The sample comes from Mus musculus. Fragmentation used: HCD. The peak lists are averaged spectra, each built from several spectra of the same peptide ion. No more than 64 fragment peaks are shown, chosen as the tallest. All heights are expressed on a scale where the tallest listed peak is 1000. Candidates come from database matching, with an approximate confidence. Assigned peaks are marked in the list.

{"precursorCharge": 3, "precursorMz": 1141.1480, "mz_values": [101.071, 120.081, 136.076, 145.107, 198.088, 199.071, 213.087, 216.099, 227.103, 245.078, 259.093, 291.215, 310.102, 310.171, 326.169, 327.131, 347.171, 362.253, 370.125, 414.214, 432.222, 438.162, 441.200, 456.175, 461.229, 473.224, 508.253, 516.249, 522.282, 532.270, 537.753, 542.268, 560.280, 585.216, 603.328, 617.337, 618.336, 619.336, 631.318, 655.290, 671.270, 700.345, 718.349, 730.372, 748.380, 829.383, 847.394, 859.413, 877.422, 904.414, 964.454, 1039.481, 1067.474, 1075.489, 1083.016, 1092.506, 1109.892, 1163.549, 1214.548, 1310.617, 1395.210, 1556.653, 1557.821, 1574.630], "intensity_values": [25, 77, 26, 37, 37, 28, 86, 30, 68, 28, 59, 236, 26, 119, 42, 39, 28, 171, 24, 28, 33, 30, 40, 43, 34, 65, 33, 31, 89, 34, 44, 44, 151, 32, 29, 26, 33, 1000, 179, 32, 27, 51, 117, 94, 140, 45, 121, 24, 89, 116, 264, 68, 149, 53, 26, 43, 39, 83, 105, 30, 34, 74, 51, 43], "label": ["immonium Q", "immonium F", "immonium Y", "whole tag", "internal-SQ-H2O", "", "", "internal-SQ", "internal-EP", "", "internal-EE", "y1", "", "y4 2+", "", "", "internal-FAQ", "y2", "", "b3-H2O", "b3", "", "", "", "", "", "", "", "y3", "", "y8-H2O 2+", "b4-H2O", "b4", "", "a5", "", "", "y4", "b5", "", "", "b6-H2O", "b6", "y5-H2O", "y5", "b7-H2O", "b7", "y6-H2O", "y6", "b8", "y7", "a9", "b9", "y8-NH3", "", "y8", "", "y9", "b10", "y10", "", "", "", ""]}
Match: [iTRAQ4plex]-EGTQASEGYFSQS[Phospho]QEEEFAQSEEPC[Carbamidomethyl]AK[iTRAQ4plex]
Probability: 50%
Other possibilities: [iTRAQ4plex]-EGTQASEGYFS[Phospho]QSQEEEFAQSEEPC[Carbamidomethyl]AK[iTRAQ4plex] (confidence 45%)
Protein match: Drebrin (Dbn1, Q9QXS6); Protein's organism: Mus musculus